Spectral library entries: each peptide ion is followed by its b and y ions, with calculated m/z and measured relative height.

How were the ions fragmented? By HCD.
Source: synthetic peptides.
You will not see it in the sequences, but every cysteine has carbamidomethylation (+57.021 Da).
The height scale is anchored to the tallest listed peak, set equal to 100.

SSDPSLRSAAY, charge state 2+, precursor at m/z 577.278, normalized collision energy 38
175.071 = 13 (b2); 182.081 = 36 (y1); 253.118 = 9 (y2); 290.098 = 5 (b3); 432.732 = 16 (y8²⁺); 567.289 = 10 (y5);
680.373 = 14 (y6); 743.368 = 2 (b7); 767.405 = 44 (y7); 830.400 = 2 (b8); 864.457 = 100 (y8); 901.437 = 4 (b9);
972.474 = 4 (b10); 979.484 = 8 (y9)

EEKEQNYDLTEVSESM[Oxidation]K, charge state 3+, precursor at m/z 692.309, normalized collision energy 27
147.113 = 8 (y1); 259.092 = 7 (b2); 294.148 = 7 (y2); 299.131 = 5 (y5²⁺); 348.665 = 6 (y6²⁺); 381.180 = 22 (y3);
463.710 = 9 (y8²⁺); 510.223 = 19 (y4); 518.715 = 8 (b8²⁺); 597.255 = 100 (y5); 625.780 = 4 (b10²⁺); 696.323 = 92 (y6);
758.332 = 7 (b6); 825.366 = 75 (y7); 908.917 = 5 (y15²⁺); 921.395 = 6 (b7); 926.414 = 84 (y8); 1036.422 = 24 (b8);
1039.498 = 17 (y9); 1149.506 = 13 (b9); 1154.525 = 15 (y10)

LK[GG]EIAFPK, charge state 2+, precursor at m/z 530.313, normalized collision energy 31
147.113 = 10 (y1); 244.166 = 100 (y2); 356.229 = 9 (b2); 391.234 = 19 (y3); 462.271 = 14 (y4); 473.771 = 22 (y7²⁺);
485.272 = 12 (b3); 575.355 = 14 (y5); 598.356 = 4 (b4); 669.393 = 11 (b5); 704.398 = 65 (y6); 816.461 = 19 (b6);
946.536 = 16 (y7)

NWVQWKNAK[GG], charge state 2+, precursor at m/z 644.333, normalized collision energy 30
261.156 = 39 (y1); 301.130 = 100 (b2); 332.193 = 18 (y2); 400.198 = 51 (b3); 446.236 = 13 (y3); 528.257 = 6 (b4);
574.331 = 38 (y4); 587.312 = 22 (y8²⁺); 714.336 = 9 (b5); 760.410 = 57 (y5); 888.469 = 58 (y6); 987.537 = 59 (y7);
1027.511 = 13 (b8)

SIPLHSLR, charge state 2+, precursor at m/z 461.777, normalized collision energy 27
201.123 = 6 (b2); 256.651 = 9 (y4²⁺); 313.193 = 3 (y5²⁺); 318.179 = 3 (b6²⁺); 361.719 = 100 (y6²⁺); 375.235 = 4 (y3);
512.294 = 14 (y4); 625.378 = 5 (y5); 722.431 = 40 (y6)

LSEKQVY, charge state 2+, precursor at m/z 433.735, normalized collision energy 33
182.081 = 100 (y1); 201.123 = 24 (b2); 281.150 = 6 (y2); 293.663 = 3 (b5²⁺); 330.166 = 4 (b3); 409.208 = 6 (y3);
458.261 = 11 (b4); 537.303 = 17 (y4); 586.320 = 49 (b5); 666.346 = 13 (y5); 685.388 = 15 (b6); 753.378 = 23 (y6)

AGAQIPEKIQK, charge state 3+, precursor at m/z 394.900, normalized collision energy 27
129.066 = 22 (b2); 147.113 = 8 (y1); 200.103 = 26 (b3); 275.171 = 3 (y2); 328.162 = 4 (b4); 371.727 = 22 (y6²⁺);
388.255 = 4 (y3); 428.269 = 6 (y7²⁺); 492.298 = 3 (y8²⁺); 516.350 = 6 (y4); 527.816 = 9 (y9²⁺); 556.327 = 29 (y10²⁺);
645.393 = 4 (y5); 742.446 = 100 (y6); 855.530 = 14 (y7); 983.588 = 1 (y8)

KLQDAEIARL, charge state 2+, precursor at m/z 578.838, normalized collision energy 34
132.102 = 1 (y1); 242.186 = 19 (b2); 288.203 = 6 (y2); 359.240 = 18 (y3); 370.245 = 12 (b3); 458.248 = 3 (y8²⁺);
472.324 = 25 (y4); 485.272 = 11 (b4); 513.291 = 8 (b9²⁺); 556.309 = 3 (b5); 601.367 = 18 (y5); 672.404 = 58 (y6);
685.352 = 4 (b6); 787.431 = 54 (y7); 798.436 = 3 (b7); 869.473 = 1 (b8); 915.489 = 100 (y8); 1028.573 = 61 (y9)

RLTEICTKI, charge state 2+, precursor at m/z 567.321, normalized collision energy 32
132.102 = 7 (y1); 260.197 = 31 (y2); 307.187 = 2 (b5²⁺); 361.245 = 9 (y3); 371.240 = 4 (b3); 500.283 = 44 (b4);
501.774 = 4 (b8²⁺); 521.275 = 11 (y4); 613.367 = 69 (b5); 634.359 = 4 (y5); 773.397 = 64 (b6); 874.445 = 100 (b7);
1002.540 = 13 (b8)